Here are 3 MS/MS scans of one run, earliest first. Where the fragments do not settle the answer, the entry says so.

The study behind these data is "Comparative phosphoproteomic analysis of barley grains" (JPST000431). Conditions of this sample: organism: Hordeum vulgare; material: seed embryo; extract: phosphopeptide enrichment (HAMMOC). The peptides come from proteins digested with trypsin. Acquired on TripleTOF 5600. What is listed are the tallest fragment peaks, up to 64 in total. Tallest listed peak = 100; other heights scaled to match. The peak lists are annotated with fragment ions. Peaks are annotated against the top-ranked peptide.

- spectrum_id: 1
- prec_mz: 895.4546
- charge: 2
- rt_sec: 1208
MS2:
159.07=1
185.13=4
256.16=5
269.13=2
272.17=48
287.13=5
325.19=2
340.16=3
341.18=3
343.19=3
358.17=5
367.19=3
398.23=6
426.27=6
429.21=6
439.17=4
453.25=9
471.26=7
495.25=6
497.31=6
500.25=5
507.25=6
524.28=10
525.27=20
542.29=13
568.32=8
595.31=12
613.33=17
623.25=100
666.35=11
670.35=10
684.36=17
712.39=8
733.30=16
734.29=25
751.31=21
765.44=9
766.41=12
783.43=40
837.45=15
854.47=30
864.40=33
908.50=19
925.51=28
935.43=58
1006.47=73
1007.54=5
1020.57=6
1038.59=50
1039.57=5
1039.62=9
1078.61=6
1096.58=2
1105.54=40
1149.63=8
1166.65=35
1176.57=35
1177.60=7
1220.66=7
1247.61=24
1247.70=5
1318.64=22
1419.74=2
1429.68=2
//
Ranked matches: unassigned
Precursor neutral mass: 1788.895 Da

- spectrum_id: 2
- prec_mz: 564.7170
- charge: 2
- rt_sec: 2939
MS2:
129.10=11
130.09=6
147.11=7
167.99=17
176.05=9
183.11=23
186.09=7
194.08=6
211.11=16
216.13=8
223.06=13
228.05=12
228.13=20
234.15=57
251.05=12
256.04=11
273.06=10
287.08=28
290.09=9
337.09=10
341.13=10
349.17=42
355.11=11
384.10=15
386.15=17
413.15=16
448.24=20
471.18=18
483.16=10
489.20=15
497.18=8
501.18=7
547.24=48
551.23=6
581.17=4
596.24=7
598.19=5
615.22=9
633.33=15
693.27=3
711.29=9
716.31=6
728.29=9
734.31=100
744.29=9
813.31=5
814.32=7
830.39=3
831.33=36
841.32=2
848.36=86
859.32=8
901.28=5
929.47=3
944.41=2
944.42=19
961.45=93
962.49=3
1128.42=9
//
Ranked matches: unassigned
Precursor neutral mass: 1127.419 Da

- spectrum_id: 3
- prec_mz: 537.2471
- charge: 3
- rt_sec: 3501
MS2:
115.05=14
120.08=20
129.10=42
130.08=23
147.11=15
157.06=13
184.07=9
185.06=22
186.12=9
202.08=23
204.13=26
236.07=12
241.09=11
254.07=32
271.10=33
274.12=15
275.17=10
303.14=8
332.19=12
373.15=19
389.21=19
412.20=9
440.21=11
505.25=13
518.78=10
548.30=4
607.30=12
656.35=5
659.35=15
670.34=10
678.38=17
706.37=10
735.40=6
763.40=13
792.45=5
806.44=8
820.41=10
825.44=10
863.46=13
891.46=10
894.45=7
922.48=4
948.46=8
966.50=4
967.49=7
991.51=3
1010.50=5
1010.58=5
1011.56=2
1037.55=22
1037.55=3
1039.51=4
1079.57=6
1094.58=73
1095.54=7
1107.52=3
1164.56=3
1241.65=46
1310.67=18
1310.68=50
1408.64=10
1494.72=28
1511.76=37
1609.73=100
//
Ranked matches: unknown
Precursor neutral mass: 1608.719 Da